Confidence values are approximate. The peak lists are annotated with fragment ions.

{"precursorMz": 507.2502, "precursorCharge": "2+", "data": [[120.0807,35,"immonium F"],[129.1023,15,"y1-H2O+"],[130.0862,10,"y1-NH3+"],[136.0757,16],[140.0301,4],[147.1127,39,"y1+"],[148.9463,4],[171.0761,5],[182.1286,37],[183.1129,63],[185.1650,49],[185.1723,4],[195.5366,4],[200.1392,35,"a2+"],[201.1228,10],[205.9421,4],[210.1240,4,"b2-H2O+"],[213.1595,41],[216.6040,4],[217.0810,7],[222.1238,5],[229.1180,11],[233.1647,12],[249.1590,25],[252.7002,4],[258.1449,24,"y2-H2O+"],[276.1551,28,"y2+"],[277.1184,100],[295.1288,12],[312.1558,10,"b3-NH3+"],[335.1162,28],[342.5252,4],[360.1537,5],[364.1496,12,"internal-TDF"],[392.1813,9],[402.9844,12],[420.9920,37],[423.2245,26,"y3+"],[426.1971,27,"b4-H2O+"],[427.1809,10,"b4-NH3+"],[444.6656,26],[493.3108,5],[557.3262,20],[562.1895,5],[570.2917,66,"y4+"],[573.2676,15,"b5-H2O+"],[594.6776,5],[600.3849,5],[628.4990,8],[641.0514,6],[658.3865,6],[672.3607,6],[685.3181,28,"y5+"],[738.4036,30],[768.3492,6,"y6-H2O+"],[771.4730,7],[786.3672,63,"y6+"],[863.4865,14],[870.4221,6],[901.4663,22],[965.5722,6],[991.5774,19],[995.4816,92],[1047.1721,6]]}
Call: QVTDFFEK
P(correct): 99%
Could also be: none
PTMs: none | Calculated monoisotopic mass: 1012.4866 Da | Matched intensity: 36% | Backbone bonds with an ion: 6 of 7 | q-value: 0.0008 | From protein: Small ribosomal subunit protein mL104 (rPPR9) (PNM1, Q9FME4) | Location: 193-200

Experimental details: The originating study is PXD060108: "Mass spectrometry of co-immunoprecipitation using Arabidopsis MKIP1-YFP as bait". The sample under study is from Arabidopsis thaliana. Co-immunoprecipitation with anti-YFP beads coupled to shotgun proteomics was used to identify proteins bound to the plastid protein MKIP1 in Arabidopsis lines expressing MKIP1-YFP, with untransformed wild-type (Col-0) plants as controls. Three independent experiments with multiple replicate plants were analysed separately. Conditions of this sample: strain: Col-0; extract: anti-YFP co-immunoprecipitate. Peptides were produced with trypsin as the protease. Analysis was carried out on Q Exactive. Charge deconvolution was applied to those fragments whose charge was readable.